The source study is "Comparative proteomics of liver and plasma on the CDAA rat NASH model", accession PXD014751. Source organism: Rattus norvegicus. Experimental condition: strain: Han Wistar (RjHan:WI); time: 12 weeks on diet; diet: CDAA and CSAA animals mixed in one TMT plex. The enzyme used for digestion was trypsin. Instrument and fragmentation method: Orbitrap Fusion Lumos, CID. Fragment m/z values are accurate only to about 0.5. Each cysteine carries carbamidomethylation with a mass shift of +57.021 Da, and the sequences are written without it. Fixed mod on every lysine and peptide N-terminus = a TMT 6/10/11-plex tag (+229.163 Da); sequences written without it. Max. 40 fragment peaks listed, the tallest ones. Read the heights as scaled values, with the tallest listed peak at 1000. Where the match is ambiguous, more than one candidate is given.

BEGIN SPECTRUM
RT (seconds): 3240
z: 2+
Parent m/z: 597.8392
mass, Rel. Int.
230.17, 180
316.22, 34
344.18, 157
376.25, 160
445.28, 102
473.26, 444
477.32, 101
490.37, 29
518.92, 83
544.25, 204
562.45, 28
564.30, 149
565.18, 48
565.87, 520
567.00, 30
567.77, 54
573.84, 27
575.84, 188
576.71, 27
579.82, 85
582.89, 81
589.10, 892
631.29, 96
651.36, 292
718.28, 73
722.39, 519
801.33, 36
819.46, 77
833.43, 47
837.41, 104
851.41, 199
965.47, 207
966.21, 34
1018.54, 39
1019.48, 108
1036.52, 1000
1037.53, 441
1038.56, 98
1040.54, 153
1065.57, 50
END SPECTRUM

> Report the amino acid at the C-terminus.
K, lysine.

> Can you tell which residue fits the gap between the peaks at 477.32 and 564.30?
A residue mass of 87.03, that of serine (S), matches the observed gap of 86.98.

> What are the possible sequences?
NEASSTK, confident

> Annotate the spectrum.
y1 at 376.25; y2 at 477.32; y3 at 564.30; y4 at 651.36; y5 at 722.39; y6 at 851.41; b1 at 344.18; b2 at 473.26; b3 at 544.25; b4 at 631.29; b5 at 718.28; b6 at 819.46; y6-H2O at 833.43; b6-H2O at 801.33; a1 at 316.22; a2 at 445.28; p-H2O^2 at 589.10; y3 13C at 565.18

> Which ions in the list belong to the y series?
y1, y2, y3, y4, y5 and y6.

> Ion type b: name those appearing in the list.
b1, b2, b3, b4, b5 and b6.